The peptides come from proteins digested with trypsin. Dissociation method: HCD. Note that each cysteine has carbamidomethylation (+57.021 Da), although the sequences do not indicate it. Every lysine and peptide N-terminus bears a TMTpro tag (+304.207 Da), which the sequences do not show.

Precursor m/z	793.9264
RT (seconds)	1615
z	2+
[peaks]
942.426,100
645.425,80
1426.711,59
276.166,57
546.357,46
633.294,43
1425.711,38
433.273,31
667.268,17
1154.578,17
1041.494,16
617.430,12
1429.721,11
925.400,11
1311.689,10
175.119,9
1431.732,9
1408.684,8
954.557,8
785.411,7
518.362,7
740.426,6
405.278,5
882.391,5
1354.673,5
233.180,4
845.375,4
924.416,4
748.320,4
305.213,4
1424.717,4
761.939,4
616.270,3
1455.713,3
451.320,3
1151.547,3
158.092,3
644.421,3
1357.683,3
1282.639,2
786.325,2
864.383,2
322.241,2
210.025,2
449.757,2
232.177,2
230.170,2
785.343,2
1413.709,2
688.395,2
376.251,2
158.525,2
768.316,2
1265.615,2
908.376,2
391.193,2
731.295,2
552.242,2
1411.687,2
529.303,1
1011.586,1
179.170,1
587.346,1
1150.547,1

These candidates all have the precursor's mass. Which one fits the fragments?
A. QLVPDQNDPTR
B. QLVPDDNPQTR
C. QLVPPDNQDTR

(C)
b and y ions matched to peaks: 10 for A, 10 for B and 14 for C.

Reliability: firm
Matched peaks:
* 158.092 = y1-NH3
* 175.119 = y1
* 276.166 = y2
* 305.213 = whole tag
* 391.193 = y3
* 405.278 = a1
* 433.273 = b1
* 518.362 = a2
* 546.357 = b2
* 552.242 = internal PPDNQ
* 616.270 = y5-NH3
* 617.430 = a3
* 633.294 = y5
* 645.425 = b3
* 667.268 = internal PPDNQD
* 731.295 = y6-NH3
* 748.320 = y6
* 785.411 = parent-NH3^2+
* 845.375 = y7
* 924.416 = y8-H2O
* 925.400 = y8-NH3
* 942.426 = y8
* 954.557 = b6
* 1041.494 = y9
* 1154.578 = y10
* 1311.689 = b9